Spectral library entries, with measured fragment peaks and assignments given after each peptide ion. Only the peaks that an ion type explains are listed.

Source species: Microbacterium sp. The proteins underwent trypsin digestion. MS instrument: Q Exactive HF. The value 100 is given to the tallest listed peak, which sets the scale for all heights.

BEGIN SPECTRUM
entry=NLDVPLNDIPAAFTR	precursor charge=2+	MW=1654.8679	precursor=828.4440
120.081|2 F immonium
141.103|2 internal PA-CO
143.082|2 internal AA
169.097|1 internal PA
175.119|6 y(1)
183.149|11 internal PL-CO
187.107|4 internal DV-CO
200.139|34 a(2)
211.108|18 b(2)-NH3
211.143|5 internal PL
215.103|2 internal DV
228.134|100 b(2)
276.166|2 y(2)
312.154|1 internal DVP
325.151|6 b(3)-H2O
325.188|4 internal PLN
326.133|7 b(3)-NH3
343.161|61 b(3)
397.211|2 internal DIPA
414.237|4 a(4)
423.237|2 y(3)
440.214|12 internal PLND
442.229|6 b(4)
494.272|2 y(4)
553.301|4 internal PLNDI
645.332|3 y(6)-NH3
662.362|28 y(6)
775.446|16 y(7)
890.468|4 y(8)
1004.520|8 y(9)
1117.603|3 y(10)
1197.634|3 y(11)-NH3
1198.632|4 y(11)-NH3 isotope
1214.654|44 y(11)
1313.711|2 y(12)
1428.738|2 y(13)
END SPECTRUM
How sure: 0.99

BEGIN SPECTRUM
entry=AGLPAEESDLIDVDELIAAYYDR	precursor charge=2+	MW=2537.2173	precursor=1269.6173
175.119|58 y(1)
242.150|7 b(3)
290.147|5 y(2)
298.140|53 internal PAE
339.208|4 b(4)
382.248|6 a(5)
410.239|4 b(5)
427.182|50 internal PAEE
453.208|23 y(3)
511.287|6 a(6)
514.218|6 internal PAEES
539.281|6 b(6)
616.273|39 y(4)
629.240|35 internal PAEESD
640.330|6 a(7)
668.322|5 b(7)
687.313|35 y(5)
758.350|67 y(6)
870.380|16 b(9)
871.429|29 y(7)
955.470|5 a(10)
983.468|8 b(10)
1113.564|22 y(9)
1228.587|37 y(10)
1327.651|25 y(11)
1442.681|75 y(12)
1443.681|100 y(12) isotope
1555.740|36 y(13)
1668.827|17 y(14)
1783.880|6 y(15)
1870.913|19 y(16)
1871.902|41 y(16) isotope
1999.928|9 y(17)
END SPECTRUM
How sure: 0.98

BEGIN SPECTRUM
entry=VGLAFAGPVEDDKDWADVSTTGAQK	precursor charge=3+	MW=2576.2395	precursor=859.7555
185.129|9 internal LA
191.118|25 internal AF-CO
197.129|14 internal PV
219.113|32 internal AF
226.119|12 internal AGP
242.150|51 internal GLA
254.150|10 internal GPV
257.161|13 y(2)-H2O
258.146|19 y(2)-NH3
270.181|100 b(3)
275.172|20 y(2)
276.134|10 internal FAG
290.151|10 internal AFA
313.223|37 a(4)
325.187|7 internal AGPV
326.172|6 internal PVE
332.197|6 internal LAF
341.218|34 b(4)
346.208|15 y(3)
347.170|11 internal AFAG
383.195|9 internal GPVE
389.216|22 internal GLAF
403.231|41 y(4)
441.201|9 internal PVED
460.294|16 a(5)
488.287|13 b(5)
504.277|27 y(5)
531.330|13 a(6)
559.326|9 b(6)
598.336|7 b(7)-H2O
605.326|24 y(6)
692.358|73 y(7)
791.427|44 y(8)
906.455|52 y(9)
977.492|44 y(10)
981.456|8 y(18)++
981.959|17 y(18)++ isotope
1009.966|13 y(19)++
1045.492|14 y(20)++
1045.991|27 y(20)++ isotope
1119.029|5 y(21)++
1163.573|29 y(11)
1261.568|6 y(12)-NH3
1278.596|25 y(12)
1406.690|13 y(13)
1521.722|13 y(14)
1636.745|11 y(15)
1765.804|6 y(16)
END SPECTRUM
How sure: 0.99

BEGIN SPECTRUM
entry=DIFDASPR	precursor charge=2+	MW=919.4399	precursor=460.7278
70.066|22 P immonium
86.097|36 L/I immonium
88.040|5 a(1)
112.087|2 R-NH3 immonium
120.081|35 F immonium
175.119|10 y(1)
201.123|100 a(2)
229.118|14 b(2)
235.108|5 internal FD-CO
255.147|9 y(2)-NH3
263.102|4 internal FD
272.173|5 y(2)
359.203|4 y(3)
430.241|33 y(4)
545.270|19 y(5)
692.337|34 y(6)
END SPECTRUM
How sure: 0.98

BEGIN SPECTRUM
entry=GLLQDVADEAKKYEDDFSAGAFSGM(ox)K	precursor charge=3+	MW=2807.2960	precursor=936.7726
200.102|15 internal AGA
284.197|100 b(3)
286.140|14 internal DVA
287.172|16 y(3)-CH4SO
294.148|12 y(2)
316.113|12 internal ADE
343.159|11 internal QDV
351.168|34 y(3)
357.176|71 internal LQD
374.204|44 y(4)-CH4SO
387.151|13 internal ADEA
438.200|56 y(4)
521.270|15 y(5)-CH4SO
527.282|34 b(5)
585.274|39 y(5)
626.351|27 b(6)
649.330|42 y(7)-CH4SO
713.330|51 y(7)
720.373|33 y(8)-CH4SO
784.366|14 y(8)
807.399|41 y(9)-CH4SO
871.398|37 y(9)
954.474|17 y(10)-CH4SO
1018.466|44 y(10)
1069.497|18 y(11)-CH4SO
1133.493|13 y(11)
1184.516|14 y(12)-CH4SO
1248.528|12 y(12)
1313.564|14 y(13)-CH4SO
1476.628|17 y(14)-CH4SO
END SPECTRUM
How sure: 0.99